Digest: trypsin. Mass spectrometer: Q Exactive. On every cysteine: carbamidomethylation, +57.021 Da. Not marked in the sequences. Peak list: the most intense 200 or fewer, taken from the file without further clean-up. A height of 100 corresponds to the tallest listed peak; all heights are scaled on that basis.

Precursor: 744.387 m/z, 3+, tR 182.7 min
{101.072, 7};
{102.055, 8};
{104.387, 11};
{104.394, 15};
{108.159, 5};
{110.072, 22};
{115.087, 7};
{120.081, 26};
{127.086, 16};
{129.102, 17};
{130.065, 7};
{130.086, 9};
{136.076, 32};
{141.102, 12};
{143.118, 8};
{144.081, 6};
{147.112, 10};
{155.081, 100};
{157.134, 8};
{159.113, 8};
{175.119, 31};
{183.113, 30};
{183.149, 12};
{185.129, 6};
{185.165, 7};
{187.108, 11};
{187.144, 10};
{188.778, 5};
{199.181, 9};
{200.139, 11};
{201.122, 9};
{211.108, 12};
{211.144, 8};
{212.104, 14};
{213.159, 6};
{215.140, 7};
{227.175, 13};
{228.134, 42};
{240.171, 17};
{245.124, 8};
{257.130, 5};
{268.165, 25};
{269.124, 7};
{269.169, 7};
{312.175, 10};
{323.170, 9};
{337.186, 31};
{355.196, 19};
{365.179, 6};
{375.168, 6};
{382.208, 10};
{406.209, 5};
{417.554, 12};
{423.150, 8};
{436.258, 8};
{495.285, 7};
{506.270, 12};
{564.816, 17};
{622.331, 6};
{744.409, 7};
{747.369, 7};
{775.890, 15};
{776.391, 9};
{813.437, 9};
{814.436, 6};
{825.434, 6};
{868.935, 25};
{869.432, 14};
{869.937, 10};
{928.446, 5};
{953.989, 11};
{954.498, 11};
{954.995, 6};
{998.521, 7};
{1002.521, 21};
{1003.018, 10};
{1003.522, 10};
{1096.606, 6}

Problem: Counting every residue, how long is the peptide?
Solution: Peptide length = 21 residues.

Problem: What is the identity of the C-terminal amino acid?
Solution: Arginine (R)

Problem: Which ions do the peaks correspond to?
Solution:
175.119: y1
506.270: y4
564.816: y10(2+)
622.331: y11(2+)
775.890: y14(2+)
868.935: y16(2+)
953.989: y18(2+)
1002.521: y19(2+)
228.134: b2
382.208: b4
495.285: b5
825.434: b9
245.124: y2-NH3
813.437: y7-NH3
998.521: y9-NH3
211.108: b2-NH3
365.179: b4-NH3
200.139: a2
268.165: int PGI
269.124: int NPG
355.196: int PGIS
423.150: int SGYD
120.081: immonium F
136.076: immonium Y
269.169: int PGI 13C
776.391: y14(2+) 13C
814.436: y7-NH3 13C
869.432: y16(2+) 13C
869.937: y16(2+) 13C2
954.498: y18(2+) 13C
954.995: y18(2+) 13C2
1003.018: y19(2+) 13C
1003.522: y19(2+) 13C2

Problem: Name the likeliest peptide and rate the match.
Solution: LNPGISVSGYDLANPARPFSR [very high, 99%]